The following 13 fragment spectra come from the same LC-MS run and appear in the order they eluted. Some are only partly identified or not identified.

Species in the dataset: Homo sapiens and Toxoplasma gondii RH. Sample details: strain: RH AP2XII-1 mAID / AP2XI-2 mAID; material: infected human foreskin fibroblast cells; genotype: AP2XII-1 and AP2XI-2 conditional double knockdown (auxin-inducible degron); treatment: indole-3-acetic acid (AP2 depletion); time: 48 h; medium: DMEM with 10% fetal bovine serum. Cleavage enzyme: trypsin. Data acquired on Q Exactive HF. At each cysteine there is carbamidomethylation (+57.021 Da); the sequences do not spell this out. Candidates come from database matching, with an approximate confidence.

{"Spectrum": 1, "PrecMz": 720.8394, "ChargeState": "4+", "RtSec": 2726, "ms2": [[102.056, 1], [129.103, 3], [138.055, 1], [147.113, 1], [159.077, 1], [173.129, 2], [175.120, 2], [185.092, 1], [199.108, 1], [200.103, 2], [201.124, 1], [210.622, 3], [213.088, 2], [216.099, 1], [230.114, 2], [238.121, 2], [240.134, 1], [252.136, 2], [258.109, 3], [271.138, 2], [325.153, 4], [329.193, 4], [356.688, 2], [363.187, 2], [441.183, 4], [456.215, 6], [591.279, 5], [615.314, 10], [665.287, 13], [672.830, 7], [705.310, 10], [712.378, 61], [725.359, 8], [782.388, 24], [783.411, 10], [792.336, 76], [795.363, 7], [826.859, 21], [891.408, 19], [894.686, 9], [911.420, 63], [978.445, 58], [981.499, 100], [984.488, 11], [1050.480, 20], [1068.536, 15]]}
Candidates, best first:
- SRVEHADESSETPSASAASPTAPPQSQR (highly likely)
Cleavages seen: 8 of 27
Species: Toxoplasma gondii
Matched peaks: 102.056 is Imm-E | 159.077 is int(SA) | 175.120 is y1 | 185.092 is int(PS) | 199.108 is int(TP) | 230.114 is int(ASA) | 356.688 is y6++ | 615.314 is y5 | 712.378 is y6 | 783.411 is y7 | 792.336 is b15++ | 795.363 is b7 | 826.859 is b16-H2O++ | 981.499 is y9 | 1068.536 is y10

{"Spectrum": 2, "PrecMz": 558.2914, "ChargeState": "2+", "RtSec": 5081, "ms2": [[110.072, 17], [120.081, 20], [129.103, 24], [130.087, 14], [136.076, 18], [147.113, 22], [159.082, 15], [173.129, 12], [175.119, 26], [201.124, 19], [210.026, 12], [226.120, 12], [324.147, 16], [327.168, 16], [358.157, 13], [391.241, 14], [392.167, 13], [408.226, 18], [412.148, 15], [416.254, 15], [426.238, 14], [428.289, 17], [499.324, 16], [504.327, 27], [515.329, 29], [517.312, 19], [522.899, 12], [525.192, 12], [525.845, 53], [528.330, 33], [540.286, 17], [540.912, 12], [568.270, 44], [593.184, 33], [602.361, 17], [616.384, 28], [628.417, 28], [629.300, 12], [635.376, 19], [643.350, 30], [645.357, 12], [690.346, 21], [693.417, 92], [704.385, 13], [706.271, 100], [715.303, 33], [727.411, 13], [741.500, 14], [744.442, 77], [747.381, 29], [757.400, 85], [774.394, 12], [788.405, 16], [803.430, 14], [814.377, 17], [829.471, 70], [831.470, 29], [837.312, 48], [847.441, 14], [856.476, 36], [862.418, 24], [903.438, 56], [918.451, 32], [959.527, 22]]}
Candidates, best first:
- PGASLQRACR (about even)
Matched peaks: 175.119 is y1 | 226.120 is b3 | 408.226 is b5-H2O | 426.238 is b5 | 690.346 is y5 | 803.430 is y6

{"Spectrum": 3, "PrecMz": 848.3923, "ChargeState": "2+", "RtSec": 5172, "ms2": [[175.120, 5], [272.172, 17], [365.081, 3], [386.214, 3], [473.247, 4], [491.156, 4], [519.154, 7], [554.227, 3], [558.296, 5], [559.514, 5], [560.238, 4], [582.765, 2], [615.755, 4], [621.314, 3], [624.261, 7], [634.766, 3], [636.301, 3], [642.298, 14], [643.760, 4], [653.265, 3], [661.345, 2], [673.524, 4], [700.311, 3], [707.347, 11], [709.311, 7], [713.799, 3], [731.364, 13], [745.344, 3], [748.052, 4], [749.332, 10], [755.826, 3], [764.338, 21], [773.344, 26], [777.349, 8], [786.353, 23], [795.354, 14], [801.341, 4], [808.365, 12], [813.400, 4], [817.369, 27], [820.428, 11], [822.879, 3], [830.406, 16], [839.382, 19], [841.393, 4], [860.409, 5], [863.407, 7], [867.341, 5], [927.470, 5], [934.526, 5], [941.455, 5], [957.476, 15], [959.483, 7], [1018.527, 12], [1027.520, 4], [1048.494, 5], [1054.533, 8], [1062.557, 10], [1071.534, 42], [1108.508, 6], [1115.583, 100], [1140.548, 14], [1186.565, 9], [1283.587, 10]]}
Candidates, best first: none found

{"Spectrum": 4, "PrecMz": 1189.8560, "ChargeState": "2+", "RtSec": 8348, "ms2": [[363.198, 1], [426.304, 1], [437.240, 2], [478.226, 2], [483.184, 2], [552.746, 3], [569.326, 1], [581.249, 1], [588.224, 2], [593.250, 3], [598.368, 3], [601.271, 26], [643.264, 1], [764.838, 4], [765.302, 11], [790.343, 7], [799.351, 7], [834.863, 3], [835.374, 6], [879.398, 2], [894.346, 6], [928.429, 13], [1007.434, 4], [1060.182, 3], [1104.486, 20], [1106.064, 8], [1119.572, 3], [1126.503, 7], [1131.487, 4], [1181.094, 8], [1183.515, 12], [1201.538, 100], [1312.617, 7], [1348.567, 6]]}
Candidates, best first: no peptide assigned

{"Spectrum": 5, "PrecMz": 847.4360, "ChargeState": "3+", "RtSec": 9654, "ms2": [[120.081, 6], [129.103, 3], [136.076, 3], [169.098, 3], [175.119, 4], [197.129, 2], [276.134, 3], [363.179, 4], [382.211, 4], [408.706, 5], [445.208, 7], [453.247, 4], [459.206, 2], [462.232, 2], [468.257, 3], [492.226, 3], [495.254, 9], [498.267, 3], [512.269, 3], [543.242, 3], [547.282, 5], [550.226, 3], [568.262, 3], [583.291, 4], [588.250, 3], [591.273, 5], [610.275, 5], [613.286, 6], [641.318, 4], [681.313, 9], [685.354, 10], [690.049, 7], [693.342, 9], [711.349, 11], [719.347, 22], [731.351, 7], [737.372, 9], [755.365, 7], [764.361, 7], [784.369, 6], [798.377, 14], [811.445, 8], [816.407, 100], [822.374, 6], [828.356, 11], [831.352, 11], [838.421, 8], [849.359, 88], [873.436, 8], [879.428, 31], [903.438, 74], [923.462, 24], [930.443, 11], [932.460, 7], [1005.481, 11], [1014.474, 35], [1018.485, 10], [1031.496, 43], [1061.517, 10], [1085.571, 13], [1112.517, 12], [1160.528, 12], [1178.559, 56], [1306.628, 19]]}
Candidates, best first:
- VVPAGGVASQSPALGAFQSPGGIEGMR (highly likely)
Cleavages seen: 9 of 26
Species: Toxoplasma gondii
Matched peaks: 120.081 is Imm-F | 169.098 is int(PA) | 175.119 is y1 | 197.129 is int(VP) | 276.134 is int(FQ) | 363.179 is y3 | 382.211 is int(PAGGV) | 408.706 is y8++ | 453.247 is int(PAGGVA) | 492.226 is y4 | 719.347 is y7 | 737.372 is y15-NH3++ | 816.407 is y8 | 903.438 is y9 | 1014.474 is y10-NH3 | 1031.496 is y10 | 1178.559 is y11 | 1306.628 is y13

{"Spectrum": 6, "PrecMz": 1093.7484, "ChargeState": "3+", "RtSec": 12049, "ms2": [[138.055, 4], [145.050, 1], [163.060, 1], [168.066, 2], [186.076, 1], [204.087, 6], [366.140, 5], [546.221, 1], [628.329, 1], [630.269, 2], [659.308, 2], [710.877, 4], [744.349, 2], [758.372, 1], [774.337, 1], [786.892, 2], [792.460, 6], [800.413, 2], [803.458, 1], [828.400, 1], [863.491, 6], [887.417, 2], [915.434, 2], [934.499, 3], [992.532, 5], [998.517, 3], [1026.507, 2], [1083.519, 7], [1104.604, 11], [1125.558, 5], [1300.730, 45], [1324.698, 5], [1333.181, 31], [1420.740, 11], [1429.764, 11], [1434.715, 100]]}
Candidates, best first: unassigned

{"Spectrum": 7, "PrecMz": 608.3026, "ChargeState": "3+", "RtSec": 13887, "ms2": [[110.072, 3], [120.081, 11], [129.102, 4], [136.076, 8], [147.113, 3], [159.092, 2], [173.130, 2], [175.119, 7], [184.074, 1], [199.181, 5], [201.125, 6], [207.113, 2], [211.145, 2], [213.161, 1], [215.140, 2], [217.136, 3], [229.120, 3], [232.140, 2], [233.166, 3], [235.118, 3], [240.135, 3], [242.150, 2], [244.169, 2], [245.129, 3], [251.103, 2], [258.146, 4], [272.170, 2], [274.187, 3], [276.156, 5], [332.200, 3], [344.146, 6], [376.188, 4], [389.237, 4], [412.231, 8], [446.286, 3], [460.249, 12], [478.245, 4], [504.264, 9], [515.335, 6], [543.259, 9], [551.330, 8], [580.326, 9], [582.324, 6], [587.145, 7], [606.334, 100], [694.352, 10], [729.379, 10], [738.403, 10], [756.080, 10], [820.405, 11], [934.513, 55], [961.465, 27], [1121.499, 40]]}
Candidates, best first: no confident match

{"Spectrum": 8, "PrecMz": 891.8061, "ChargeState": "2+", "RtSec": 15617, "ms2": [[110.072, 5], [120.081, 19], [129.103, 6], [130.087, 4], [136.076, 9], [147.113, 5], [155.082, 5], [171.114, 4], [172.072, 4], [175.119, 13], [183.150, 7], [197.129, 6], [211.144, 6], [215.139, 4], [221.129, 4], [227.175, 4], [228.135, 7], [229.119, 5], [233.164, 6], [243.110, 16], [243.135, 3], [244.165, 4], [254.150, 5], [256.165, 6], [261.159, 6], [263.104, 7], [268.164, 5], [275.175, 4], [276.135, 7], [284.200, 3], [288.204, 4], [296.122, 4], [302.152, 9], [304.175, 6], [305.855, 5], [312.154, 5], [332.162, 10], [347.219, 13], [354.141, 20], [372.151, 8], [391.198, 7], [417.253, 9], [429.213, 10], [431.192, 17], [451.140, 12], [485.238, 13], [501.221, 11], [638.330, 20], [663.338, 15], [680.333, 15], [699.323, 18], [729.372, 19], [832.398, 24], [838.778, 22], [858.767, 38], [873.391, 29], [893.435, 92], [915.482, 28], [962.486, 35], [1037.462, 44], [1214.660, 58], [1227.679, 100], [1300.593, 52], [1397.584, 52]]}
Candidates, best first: no peptide assigned

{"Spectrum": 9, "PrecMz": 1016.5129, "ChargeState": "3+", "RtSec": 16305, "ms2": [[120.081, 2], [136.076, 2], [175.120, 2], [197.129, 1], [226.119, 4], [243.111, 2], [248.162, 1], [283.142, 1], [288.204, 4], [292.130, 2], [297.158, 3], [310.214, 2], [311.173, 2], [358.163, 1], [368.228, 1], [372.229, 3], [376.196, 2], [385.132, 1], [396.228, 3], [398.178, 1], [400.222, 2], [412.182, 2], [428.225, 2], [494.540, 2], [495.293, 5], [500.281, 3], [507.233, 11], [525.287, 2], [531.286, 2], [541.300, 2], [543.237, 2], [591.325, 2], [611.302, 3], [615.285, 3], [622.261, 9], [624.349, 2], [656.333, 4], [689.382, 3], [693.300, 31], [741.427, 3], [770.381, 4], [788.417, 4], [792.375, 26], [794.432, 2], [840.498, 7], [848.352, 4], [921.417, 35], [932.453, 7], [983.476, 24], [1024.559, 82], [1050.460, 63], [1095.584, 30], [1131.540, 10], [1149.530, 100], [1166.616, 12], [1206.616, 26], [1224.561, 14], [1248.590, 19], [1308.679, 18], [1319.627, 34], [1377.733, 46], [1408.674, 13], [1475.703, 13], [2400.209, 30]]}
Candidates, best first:
- ALGDAIGEEQGLSFYQTTAAPWLQPDIR (more likely than not)
Matched peaks: 120.081 is Imm-F | 136.076 is Imm-Y | 175.120 is y1 | 288.204 is y2 | 500.281 is y4 | 541.300 is b6 | 741.427 is y6 | 1024.559 is y8 | 1095.584 is y9 | 1224.561 is b13-NH3

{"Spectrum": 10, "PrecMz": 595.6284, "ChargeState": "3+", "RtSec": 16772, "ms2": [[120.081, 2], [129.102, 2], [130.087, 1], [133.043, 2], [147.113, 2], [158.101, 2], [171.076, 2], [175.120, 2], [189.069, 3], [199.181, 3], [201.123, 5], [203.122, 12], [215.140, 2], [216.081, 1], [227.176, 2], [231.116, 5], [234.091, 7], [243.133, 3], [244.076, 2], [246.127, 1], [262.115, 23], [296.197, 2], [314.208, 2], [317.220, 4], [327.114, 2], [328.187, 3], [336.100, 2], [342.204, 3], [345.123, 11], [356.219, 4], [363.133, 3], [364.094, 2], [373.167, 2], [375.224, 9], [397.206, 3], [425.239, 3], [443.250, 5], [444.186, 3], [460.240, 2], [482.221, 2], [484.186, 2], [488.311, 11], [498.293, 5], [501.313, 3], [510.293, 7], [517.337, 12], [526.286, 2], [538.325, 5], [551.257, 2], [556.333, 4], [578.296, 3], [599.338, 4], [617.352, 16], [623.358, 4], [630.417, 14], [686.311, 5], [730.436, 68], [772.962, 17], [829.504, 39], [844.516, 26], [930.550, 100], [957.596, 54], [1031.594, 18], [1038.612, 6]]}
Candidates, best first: no reliable match
A peptide near this m/z would explain some peaks: MVLDVISLLGK [z=2] - 147.113 is y1 | 231.116 is b2 | 317.220 is y3 | 517.337 is y5 | 630.417 is y6 | 844.516 is y8 | 957.596 is y9

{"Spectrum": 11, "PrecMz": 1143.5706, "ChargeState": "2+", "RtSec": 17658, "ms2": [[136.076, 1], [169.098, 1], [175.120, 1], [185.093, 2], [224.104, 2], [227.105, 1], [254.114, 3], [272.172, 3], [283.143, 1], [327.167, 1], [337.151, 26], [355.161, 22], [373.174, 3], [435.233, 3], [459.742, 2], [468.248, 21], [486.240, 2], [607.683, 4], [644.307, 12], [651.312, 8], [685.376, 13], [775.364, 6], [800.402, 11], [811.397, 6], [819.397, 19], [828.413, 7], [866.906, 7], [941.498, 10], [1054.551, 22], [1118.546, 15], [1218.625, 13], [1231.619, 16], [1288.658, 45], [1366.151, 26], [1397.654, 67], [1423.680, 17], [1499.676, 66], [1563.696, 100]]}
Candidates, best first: no confident match

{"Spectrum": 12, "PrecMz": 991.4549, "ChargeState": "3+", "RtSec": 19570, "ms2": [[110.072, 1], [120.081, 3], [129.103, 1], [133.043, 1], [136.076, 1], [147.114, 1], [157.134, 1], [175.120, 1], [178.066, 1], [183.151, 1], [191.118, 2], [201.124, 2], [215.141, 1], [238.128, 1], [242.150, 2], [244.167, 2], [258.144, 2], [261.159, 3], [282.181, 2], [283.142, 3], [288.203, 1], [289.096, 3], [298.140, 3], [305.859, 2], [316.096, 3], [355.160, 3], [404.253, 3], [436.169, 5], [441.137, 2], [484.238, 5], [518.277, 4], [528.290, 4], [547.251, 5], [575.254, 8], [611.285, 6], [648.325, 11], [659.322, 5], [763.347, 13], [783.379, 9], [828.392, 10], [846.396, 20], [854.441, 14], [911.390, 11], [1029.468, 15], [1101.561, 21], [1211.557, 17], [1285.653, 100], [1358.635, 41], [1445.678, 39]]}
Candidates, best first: unassigned

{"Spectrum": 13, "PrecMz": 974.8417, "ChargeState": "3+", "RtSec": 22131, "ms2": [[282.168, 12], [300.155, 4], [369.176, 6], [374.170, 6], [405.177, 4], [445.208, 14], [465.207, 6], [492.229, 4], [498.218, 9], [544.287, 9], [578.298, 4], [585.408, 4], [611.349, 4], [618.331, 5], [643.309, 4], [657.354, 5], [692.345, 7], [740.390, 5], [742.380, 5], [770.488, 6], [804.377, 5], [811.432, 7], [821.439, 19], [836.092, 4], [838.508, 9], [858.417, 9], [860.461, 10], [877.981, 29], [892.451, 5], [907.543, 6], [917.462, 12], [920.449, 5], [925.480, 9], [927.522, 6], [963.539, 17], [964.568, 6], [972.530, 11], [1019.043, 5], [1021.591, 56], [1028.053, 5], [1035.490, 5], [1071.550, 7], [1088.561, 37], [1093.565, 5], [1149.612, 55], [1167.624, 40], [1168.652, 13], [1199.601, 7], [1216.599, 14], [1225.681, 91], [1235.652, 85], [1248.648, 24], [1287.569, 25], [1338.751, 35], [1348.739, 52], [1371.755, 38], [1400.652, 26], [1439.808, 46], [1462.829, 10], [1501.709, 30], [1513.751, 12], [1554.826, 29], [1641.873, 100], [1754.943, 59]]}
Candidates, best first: unassigned
A peptide near this m/z would explain some peaks: AYTSPTPFEAVLSDTLGFGGHNAALLLR [z=3] - 585.408 is y5 | 770.488 is y7 | 907.543 is y8 | 964.568 is y9 | 1021.591 is y10 | 1168.652 is y11 | 1225.681 is y12 | 1439.808 is y14 | 1641.873 is y16